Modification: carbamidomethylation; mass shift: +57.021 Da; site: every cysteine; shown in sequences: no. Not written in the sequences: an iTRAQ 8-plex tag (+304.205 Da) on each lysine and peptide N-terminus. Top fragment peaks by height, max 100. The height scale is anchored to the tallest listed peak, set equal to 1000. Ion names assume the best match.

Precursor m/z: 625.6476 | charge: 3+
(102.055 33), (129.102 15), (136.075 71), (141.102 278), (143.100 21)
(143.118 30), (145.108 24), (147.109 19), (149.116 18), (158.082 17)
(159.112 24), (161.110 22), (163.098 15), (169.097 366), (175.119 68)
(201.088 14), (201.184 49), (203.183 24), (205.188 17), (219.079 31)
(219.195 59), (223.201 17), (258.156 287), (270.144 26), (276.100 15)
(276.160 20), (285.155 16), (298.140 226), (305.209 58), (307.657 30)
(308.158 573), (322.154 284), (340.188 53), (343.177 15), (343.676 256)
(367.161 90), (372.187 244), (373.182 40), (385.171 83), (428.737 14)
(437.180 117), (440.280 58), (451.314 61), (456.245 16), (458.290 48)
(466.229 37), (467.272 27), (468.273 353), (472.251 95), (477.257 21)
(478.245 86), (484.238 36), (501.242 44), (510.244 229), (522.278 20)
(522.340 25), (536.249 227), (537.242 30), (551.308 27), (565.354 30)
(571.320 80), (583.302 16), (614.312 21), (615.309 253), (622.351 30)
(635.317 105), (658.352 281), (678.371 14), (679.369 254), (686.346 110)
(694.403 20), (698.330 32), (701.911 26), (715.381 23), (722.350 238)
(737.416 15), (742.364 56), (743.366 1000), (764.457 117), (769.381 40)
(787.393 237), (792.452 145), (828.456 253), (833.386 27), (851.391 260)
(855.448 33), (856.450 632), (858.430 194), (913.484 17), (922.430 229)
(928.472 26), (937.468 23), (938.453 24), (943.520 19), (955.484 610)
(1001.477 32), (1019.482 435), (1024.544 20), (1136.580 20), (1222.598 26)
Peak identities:
175.119,y1
322.154,y2
437.180,y3
536.249,y4
635.317,y5
722.350,y6
851.391,y7
922.430,y8
1019.482,y9
510.244,y9^2+
468.273,b1
615.309,b2
686.346,b3
743.366,b4
856.450,b5
1024.544,b7
258.156,y2-CH4SO
373.182,y3-CH4SO
472.251,y4-CH4SO
571.320,y5-CH4SO
787.393,y7-CH4SO
833.386,y7-H2O
858.430,y8-CH4SO
955.484,y9-CH4SO
1001.477,y9-H2O
478.245,y9-CH4SO^2+
501.242,y9-H2O^2+
551.308,b2-CH4SO
622.351,b3-CH4SO
679.369,b4-CH4SO
792.452,b5-CH4SO
1222.598,b9-H2O
440.280,a1
658.352,a3
828.456,a5
141.102,internal PA-CO
169.097,internal PA
201.088,internal AE
219.079,internal M(ox)A
276.100,internal M(ox)AG
298.140,internal PAE
385.171,internal PAES
484.238,internal PAESV
102.055,imm E
136.075,imm Y
Sequence: YM(ox)AGLPAESVVDM(ox)R
How sure: 99%
PTMs: oxidation on M2 and oxidation on M13
Calculated monoisotopic mass: 1873.9221 Da
Precursor error: -0.6 ppm
Explained intensity: 76%
Backbone bonds with an ion: 13 of 13
Source protein: aspartate--tRNA ligase (PTTT1_LOCUS7921, A0A8J9TF93)
Residues: 165-178
Protein's organism: Phaeodactylum tricornutum
Measured neutral mass: 1873.921 Da

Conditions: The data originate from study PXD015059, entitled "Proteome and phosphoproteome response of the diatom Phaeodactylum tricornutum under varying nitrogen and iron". Sample origin: Phaeodactylum tricornutum. Trypsin digestion, iTRAQ 8-plex labelling, fractionation, IMAC phosphopeptide enrichment for phospho runs, LC-MS/MS on LTQ Orbitrap Velos or Velos Pro. The sample: material: cells. Digestion protease: trypsin. Which instrument? LTQ Orbitrap Velos.